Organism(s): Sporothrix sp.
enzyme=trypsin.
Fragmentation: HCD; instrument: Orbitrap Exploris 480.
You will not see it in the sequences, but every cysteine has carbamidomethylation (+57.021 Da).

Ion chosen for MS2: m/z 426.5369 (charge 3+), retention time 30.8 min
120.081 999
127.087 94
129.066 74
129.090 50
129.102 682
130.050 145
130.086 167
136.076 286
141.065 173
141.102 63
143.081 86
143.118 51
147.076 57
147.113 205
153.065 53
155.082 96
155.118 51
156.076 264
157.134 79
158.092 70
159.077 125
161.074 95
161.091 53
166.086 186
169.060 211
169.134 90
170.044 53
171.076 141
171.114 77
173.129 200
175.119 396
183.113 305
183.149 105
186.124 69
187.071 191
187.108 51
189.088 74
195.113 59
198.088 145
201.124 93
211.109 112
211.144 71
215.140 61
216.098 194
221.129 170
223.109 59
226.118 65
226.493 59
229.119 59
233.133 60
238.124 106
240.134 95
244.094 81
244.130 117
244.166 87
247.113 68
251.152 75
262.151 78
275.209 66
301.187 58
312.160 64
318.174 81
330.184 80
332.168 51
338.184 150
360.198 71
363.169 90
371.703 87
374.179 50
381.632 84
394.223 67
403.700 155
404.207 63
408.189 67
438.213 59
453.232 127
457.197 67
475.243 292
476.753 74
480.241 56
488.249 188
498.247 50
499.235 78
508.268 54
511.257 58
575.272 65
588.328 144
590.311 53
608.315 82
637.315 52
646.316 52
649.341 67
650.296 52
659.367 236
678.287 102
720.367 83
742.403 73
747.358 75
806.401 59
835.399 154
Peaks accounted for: 175.119 = y1 +R, 338.184 = y2 +Y, 475.243 = y3 +H, 238.124 = y3++, 588.328 = y4 +I, 659.367 = y5 +A, 330.184 = y5++, 806.401 = y6 +M(ox), 403.700 = y6++, 453.232 = y7++ +V, 187.071 = b2 +EG, 244.094 = b3 +G, 158.092 = y1-NH3, 742.403 = y6-CH4SO, 371.703 = y6-CH4SO++, 169.060 = b2-H2O, 159.077 = a2, 216.098 = a3, 136.076 = imm Y
Sequence: EGGEVM(ox)AIHYR
Confidence: 99%
Other contenders: -
Molecular formula: C54H84N16O18S; Precursor mass error: +1.4 ppm; Backbone bonds with an ion: 9 of 10; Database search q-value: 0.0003; Order not fixed by the main ion series: E1-G2